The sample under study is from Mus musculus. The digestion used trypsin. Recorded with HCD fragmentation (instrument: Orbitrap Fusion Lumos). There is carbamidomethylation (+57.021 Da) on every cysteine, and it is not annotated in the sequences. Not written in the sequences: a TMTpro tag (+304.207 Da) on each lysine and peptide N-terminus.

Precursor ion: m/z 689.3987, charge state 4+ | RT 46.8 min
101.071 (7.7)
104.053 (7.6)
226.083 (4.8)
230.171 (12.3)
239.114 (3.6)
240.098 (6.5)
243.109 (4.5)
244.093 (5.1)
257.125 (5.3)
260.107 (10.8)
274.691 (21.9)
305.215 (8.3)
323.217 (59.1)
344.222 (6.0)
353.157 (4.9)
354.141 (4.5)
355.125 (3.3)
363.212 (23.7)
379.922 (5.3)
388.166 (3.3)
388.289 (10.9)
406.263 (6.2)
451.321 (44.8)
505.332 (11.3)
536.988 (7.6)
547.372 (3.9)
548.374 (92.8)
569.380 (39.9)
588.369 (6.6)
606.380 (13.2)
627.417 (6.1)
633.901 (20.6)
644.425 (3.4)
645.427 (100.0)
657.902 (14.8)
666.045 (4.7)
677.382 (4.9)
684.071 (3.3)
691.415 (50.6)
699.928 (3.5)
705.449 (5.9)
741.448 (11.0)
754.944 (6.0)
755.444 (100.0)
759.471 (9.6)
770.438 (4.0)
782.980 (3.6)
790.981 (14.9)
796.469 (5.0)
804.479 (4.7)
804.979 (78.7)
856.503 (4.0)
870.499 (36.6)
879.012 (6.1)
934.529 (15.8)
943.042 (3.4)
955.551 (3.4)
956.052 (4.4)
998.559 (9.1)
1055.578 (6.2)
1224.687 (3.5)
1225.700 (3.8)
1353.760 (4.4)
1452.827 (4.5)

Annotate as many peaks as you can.
451.321 y1, 548.374 y2, 274.691 y2++, 645.427 y3, 323.217 y3++, 759.471 y4, 406.263 b1, 505.332 b2, 606.380 b3, 705.449 b4, 569.380 b5++, 633.901 b6++, 691.415 b7++, 755.444 b8++, 804.979 b9++, 870.499 b10++, 934.529 b11++, 998.559 b12++, 1055.578 b13++, 627.417 y3-H2O, 588.369 b3-H2O, 796.469 b9-NH3++, 243.109 int(QN), 244.093 int(DQ), 257.125 int(QQ), 260.107 int(MQ), 388.166 int(MQQ), 677.382 int(KED), 101.071 imm. Q, 104.053 imm. M, 305.215 intact tag

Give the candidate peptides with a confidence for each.
TVTVKEDQVMQQNPPK
Posterior probability: 99%

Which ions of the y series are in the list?
y1, y2, y3 and y4.